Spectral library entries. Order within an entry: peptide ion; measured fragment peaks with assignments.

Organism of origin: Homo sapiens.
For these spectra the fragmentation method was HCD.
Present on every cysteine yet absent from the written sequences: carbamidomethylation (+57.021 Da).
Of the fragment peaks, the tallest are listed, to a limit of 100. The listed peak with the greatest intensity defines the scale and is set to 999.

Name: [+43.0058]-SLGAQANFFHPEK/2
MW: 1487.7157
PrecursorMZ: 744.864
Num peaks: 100
101.0709 361 Imm-Q
103.0503 40 a1
110.0712 784 Imm-H
120.0806 172 Imm-F
129.0656 169 internal-GA
129.1020 238 y1-H2O
130.0860 174 y1-NH3
131.0448 69 b1
136.0755 107
136.0866 35
143.1176 48 internal-LG-CO
146.0921 39
147.1125 309 y1
155.0811 70
158.0925 52
159.0913 87
166.8122 43
171.1126 145 internal-LG
173.1282 499
175.1184 183
183.0764 65
186.1235 30
198.0863 29
198.1230 54
199.1073 154 internal-PE-CO
200.1028 188 internal-AQ
201.1229 211
216.1338 45 a2
226.1181 591 b2-H2O
227.1022 336 internal-PE
235.1187 135 internal-HP
240.1344 79
242.1493 75 internal-LGA
243.1092 29
244.1287 203 b2
244.1649 76
245.1133 45
257.1240 146 internal-GAQ
257.1390 68 internal-FH-CO
258.1444 451 y2-H2O
259.1761 60
260.1956 39
262.1180 73 internal-NF
270.1420 30
271.1400 37 internal-AQA
276.1554 177 y2
283.1396 69 b3-H2O
284.1234 90
285.1350 77 internal-FH
288.1186 37
297.1193 66
301.1502 935 b3
301.1874 57
314.1453 36 internal-QAN
328.1609 33 internal-GAQA
329.1809 96
333.1555 97 internal-ANF
346.1505 99
355.1611 34
355.1982 35 y3-H2O
364.1645 38
370.2086 64 internal-LGAQ
372.1870 146 b4
373.2074 999 y3
409.1873 42 internal-NFF
416.1917 65
432.2019 56 internal-FFH
444.1861 57
452.2280 42
492.2555 270 y4-H2O
510.2665 217 y4
518.2504 33
544.2751 29
545.2762 46
546.2437 93 internal-NFFH
571.2805 32 b6
589.2877 97
600.2592 35
608.2825 40
617.2818 164
657.3354 126 y5
700.3127 44
717.3419 39
728.3115 57
804.4028 100 y6
816.3710 44
828.3812 54
829.3625 29
832.3976 38 b8
845.4037 69
856.3742 40
861.3826 31
873.4039 82
918.4459 179 y7
989.4818 198 y8
1100.5150 74 y9-NH3
1118.5364 37
1188.5853 36 y10
1237.5186 30
1245.5920 64 y11
Probability: 99%

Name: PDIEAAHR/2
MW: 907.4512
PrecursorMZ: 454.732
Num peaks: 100
110.0715 122 Imm-H
112.0869 27 Imm-R-NH3
115.0865 26
120.0810 379
129.1021 78
130.0866 21
136.0754 75
140.0814 23
141.1019 23
147.1127 20
159.0925 20
169.1336 78
175.1190 443 y1
177.1026 21
185.0920 343 a2
189.0866 65
197.1032 169
197.1282 56
201.1234 63 internal-DI-CO
213.0869 999 b2
213.9924 57
214.1291 56
215.1389 24
216.0987 20
229.1179 29 internal-DI
239.0890 343
239.1620 293
293.6760 24
295.0114 53
295.1515 20 y2-NH3
298.1765 23 a3
312.1782 104 y2
326.1713 186 b3
338.8813 28
339.8818 54
340.8777 67
348.6931 54 y6^2+
356.8936 22
357.8926 71
358.8832 76
366.1859 20 y3-NH3
374.9012 58
375.9038 75
376.9001 99
383.2159 168 y3
401.9638 21
402.2177 21
406.2058 30 y7^2+
427.2203 30
436.9630 22
444.2578 54
445.7279 60 prec-H2O^2+
461.2087 27
464.9701 106
465.9537 296
467.2712 80
470.2464 71
470.5821 71
489.7522 26
503.2699 56
503.6029 55
513.3546 27
524.6292 24
526.2536 22 b5
529.9462 25
531.7695 22
535.6211 305
535.9564 234
536.2858 126
548.6243 111
548.9626 92
549.2917 24
554.6287 71
554.9666 21
556.3085 26
559.2847 53
565.2821 65 y5-H2O
566.2781 28
571.3261 47
574.2924 26
580.2896 57
583.2939 796 y5
591.6421 189
591.9786 165
592.3109 52
614.3344 21
625.3442 24
628.3710 20
661.3373 24
682.3351 78
696.3788 759 y6
706.3535 24
715.8703 74
731.8741 32
780.3951 68
782.4667 22
793.3931 28 y7-H2O
794.3792 59 y7-NH3
799.8980 20
811.4054 904 y7
Probability: 99%

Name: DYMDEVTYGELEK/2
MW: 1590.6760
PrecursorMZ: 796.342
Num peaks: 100
102.0550 33 Imm-E
104.0529 165 Imm-M
106.2738 16
110.0714 25
110.7018 13
120.0808 70
125.0162 13
127.0872 16
129.1022 82 y1-H2O
130.0862 53 y1-NH3
136.0756 265 Imm-Y
139.4208 14
139.4558 13
147.1128 108 y1
155.0815 14
156.6584 14
160.0547 14
166.8119 19
168.9974 16
169.5375 16
173.1273 24
175.1188 44
175.5154 13
183.1116 18
187.0714 30 internal-GE
187.1447 14
191.0810 20
201.0689 20
206.0805 18
208.0789 13
214.1920 14
215.1390 25 internal-EL-CO
219.0793 32 internal-MD-CO
219.1126 19
230.4462 17
234.0778 18
237.1225 32 internal-TY-CO
243.1340 48 internal-EL
245.0767 98 internal-DE
247.0747 60 internal-MD
251.1024 999 a2
255.1468 15
258.1450 80 y2-H2O
265.1176 35 internal-TY
267.1161 26
275.6527 15
276.1551 85 y2
279.0974 240 b2
288.2023 19
288.3967 13
290.1501 38
298.1396 21
300.1551 33 internal-GEL
300.3496 14
310.1755 21
318.1440 26
321.0590 16
322.1393 50 internal-TYG
325.7531 15
326.7320 14
343.6260 14
344.1449 37 internal-DEV
350.1337 57 internal-YGE
354.8959 14
360.1015 28
376.1168 89 internal-MDE
389.2386 100 y3
390.1628 16
392.1281 24 b3-H2O
393.8337 14
410.1371 45 b3
416.4707 16
423.4069 17
427.1814 20
429.1996 21 internal-GELE
433.1715 26
451.1812 32 internal-TYGE
518.2783 34 y4
523.9790 14
525.1684 23 b4
532.2440 18
536.2729 31
546.2562 27
575.3035 171 y5
738.3661 115 y6
775.1491 17
839.4144 160 y7
846.9958 18
869.6446 15
887.7710 18
919.3788 19
938.4802 56 y8
953.0461 16
1067.5432 25
1080.7689 14
1120.0457 20
1182.5487 47 y10
1281.3016 15
1306.3199 17
1556.6344 20
Probability: 99%

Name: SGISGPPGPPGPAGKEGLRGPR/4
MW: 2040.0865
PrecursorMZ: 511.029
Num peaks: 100
101.0715 70 internal-AG-CO
102.0557 58 Imm-E
110.0718 177
112.0875 45 Imm-R-NH3
115.0872 57
117.0664 106 a2
120.0811 53
126.0555 58
127.0509 43 b2-H2O
127.0869 512 internal-GP-CO
129.0661 89 internal-AG
129.1026 370
130.0867 121
133.0432 43
136.0759 47
141.1025 54 internal-PA-CO
143.1182 87
145.0610 121 b2
147.1130 146
155.0817 503 internal-GP
158.0919 45 y1-NH3
159.1133 45
166.0613 45
167.1179 49 internal-PP-CO
169.0970 38 internal-PA
169.1337 82
175.1193 209 y1
186.0882 41
187.0717 62 internal-EG
195.1132 57 internal-PP
197.1288 54
201.1237 87 internal-IS
208.0723 35
212.1035 39
212.1386 43
213.1235 47
224.1036 47 internal-SGP-H2O
226.1192 88 internal-GPA
226.1547 62
237.1356 54
240.1336 62 b3-H2O
242.1138 67 internal-SGP
246.1815 40
250.1530 54
252.1344 194 internal-GPP
258.1448 148 b3
271.1039 62
303.1778 117
309.1558 79 internal-GPPG
328.2037 85 y6^2+
329.1930 92 y3
339.1671 43 internal-SGPP
345.1767 46 b4
349.1873 58 internal-PPGP
374.2040 43
378.1773 52
379.8890 67 y11^3+
396.1871 59
402.2466 93
431.2462 134 y13^3+
463.5976 423 y14^3+
482.6020 37 y15^3+
485.2860 95
486.7707 43
499.3020 110
503.2644 52 internal-PPGPPG
514.9560 127 y16^3+
520.8037 91 y10^2+
541.9656 36
547.3066 323 y17^3+
556.3224 176
560.8163 66 y11-NH3^2+
569.3283 270 y11^2+
587.3622 51
589.3273 84 y12-NH3^2+
597.8393 366 y12^2+
616.8437 60
635.3201 54 b8-H2O
637.3623 41 y13-H2O^2+
637.8539 144 y13-NH3^2+
643.8362 44
646.3659 999 y13^2+
653.3271 60 b8
655.3964 109 y6
665.3815 35
685.8845 48 y14-H2O^2+
686.3824 155 y14-NH3^2+
694.8917 406 y14^2+
714.8915 91 y15-NH3^2+
723.4023 533 y15^2+
760.3214 67
762.9240 36 y16-H2O^2+
763.4167 121 y16-NH3^2+
767.4179 56 y7-NH3
771.9291 881 y16^2+
952.5309 42 y9-NH3
972.5323 52
1135.6364 42
1274.6958 47 y13-NH3
1291.7198 36 y13
Probability: 99%